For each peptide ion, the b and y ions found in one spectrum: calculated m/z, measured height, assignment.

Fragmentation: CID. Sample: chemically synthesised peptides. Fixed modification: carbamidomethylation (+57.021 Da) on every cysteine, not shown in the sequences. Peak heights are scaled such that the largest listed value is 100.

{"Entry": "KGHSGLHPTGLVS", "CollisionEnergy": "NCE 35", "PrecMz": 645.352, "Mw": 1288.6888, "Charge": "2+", "Mz": [592.8304,543.2961,717.3791,573.3243,486.7541,580.3202,581.3042,552.7935,710.3832,880.4887,915.4796,967.5208,1085.5851,440.7480,458.2434,1161.6011,323.1826,410.2146,814.4318,972.5010,1104.5796], "y": [100.0,67.0,33.0,21.0,8.0,8.0,7.0,5.0,4.0,3.0,3.0,3.0,3.0,2.0,2.0,2.0,1.0,1.0,1.0,1.0,1.0], "assignment": ["b12(2+)","b11(2+)","b7","y6","b10(2+)","b6","y12(2+)","y11(2+)","y7","y9","b9","y10","b11","y9(2+)","b9(2+)","y12","b3","b4","b8","b10","y11"]}

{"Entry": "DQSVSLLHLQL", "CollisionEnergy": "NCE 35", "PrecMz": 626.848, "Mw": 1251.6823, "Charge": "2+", "Mz": [823.5036,561.3011,1009.6041,412.2554,510.3035,244.0928,922.5720,993.5364,880.4523,743.3934,736.4716,497.2718,373.2445,569.3350,331.1248,430.1932,517.2253,260.1605,1121.5950,368.7394,461.7896,440.7298,505.3057], "y": [100.0,81.0,64.0,45.0,43.0,29.0,24.0,23.0,20.0,18.0,16.0,12.0,11.0,11.0,10.0,10.0,9.0,4.0,4.0,3.0,2.0,1.0,1.0], "assignment": ["y7","b10(2+)","y9","y7(2+)","y4","b2","y8","b9","b8","b7","y6","b9(2+)","y3","y10(2+)","b3","b4","b5","y2","b10","y6(2+)","y8(2+)","b8(2+)","y9(2+)"]}

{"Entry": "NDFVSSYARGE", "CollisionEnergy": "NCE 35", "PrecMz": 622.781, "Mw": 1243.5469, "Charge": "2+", "Mz": [563.2460,565.7593,769.3475,377.1456,476.2140,549.2542,868.4159,595.2834,432.2201,682.3155,1015.4843,508.2458,1040.4796,361.1830,520.7434,230.0771,813.3414,884.3785,650.2780,1097.5011,205.0819,341.6614], "y": [100.0,69.0,60.0,29.0,26.0,25.0,23.0,19.0,12.0,12.0,9.0,8.0,8.0,7.0,5.0,4.0,3.0,3.0,2.0,2.0,1.0,1.0], "assignment": ["b5","y10(2+)","y7","b3","b4","b10(2+)","y8","y5","y4","y6","y9","y9(2+)","b9","y3","b9(2+)","b2","b7","b8","b6","b10","y2","y6(2+)"]}

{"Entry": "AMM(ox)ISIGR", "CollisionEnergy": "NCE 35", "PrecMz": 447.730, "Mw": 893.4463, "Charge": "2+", "Mz": [346.6916,692.3760,432.2565,545.3406,350.1203,232.1404,345.2245,412.2119,463.2043,175.1190,203.0849,550.2364,663.3204,720.3419], "y": [100.0,90.0,81.0,79.0,50.0,22.0,22.0,20.0,20.0,17.0,17.0,14.0,5.0,3.0], "assignment": ["y6(2+)","y6","y4","y5","b3","y2","y3","y7(2+)","b4","y1","b2","b5","b6","b7"]}

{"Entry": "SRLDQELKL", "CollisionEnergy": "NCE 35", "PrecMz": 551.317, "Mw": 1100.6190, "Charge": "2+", "Mz": [842.4366,729.3526,472.2514,373.2809,260.1969,630.3821,600.3100,970.5316,485.7694,244.1404,365.1799,421.7220,502.3235,858.4931], "y": [100.0,48.0,23.0,17.0,13.0,9.0,5.0,5.0,3.0,2.0,2.0,1.0,1.0,1.0], "assignment": ["b7","b6","b4","y3","y2","y5","b5","b8","b8(2+)","b2","b6(2+)","b7(2+)","y4","y7"]}

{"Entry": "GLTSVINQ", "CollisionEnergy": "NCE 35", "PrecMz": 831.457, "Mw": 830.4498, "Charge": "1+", "Mz": [571.3450,458.2609,685.3879,374.2034,661.3515,560.3038,473.2718,261.1194,272.1605,359.1925], "y": [100.0,57.0,57.0,39.5,24.4,17.4,10.5,8.1,4.7,2.3], "assignment": ["b6","b5","b7","y3","y6","y5","y4","y2","b3","b4"]}

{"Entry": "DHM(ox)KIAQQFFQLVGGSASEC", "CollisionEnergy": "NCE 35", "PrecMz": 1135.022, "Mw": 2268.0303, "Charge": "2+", "Mz": [1602.8097,667.2352,1046.0018,1077.5090,766.3036,1503.7413,879.3876,1390.6572,1262.5986,1007.4462,968.4619,981.4805,937.9645,1115.5303,840.4033,1008.9795,1154.5146,1659.8312,712.3447,1301.5830,1429.6416,902.4460,1557.7002,610.2137,395.1231,641.3076,1628.7373,553.1923,752.3743,466.1602,801.9085,830.4193,1716.8527,631.8030,528.2235,695.8323,858.9299,1803.8846,1869.9164,400.1285,1741.8214,1874.9218], "y": [100.0,73.7,68.7,36.4,35.4,32.3,31.3,28.3,25.2,23.2,21.2,17.2,16.2,15.1,14.1,14.1,14.1,12.1,11.1,11.1,11.1,10.1,10.1,9.1,7.1,7.1,7.1,6.1,6.1,5.1,5.1,5.1,5.1,4.0,3.0,3.0,3.0,3.0,3.0,2.0,2.0,2.0], "assignment": ["b13","y7","b19(2+)","y19(2+)","y8","b12","y9","b11","b10","y10","b8","b18(2+)","b17(2+)","b9","b7","y18(2+)","y11","b14","b6","y12","y13","b16(2+)","y14","y6","y3","b5","y15","y5","b12(2+)","y4","b13(2+)","b14(2+)","b15","b10(2+)","b4","b11(2+)","b15(2+)","b16","y17","b3","y16","b17"]}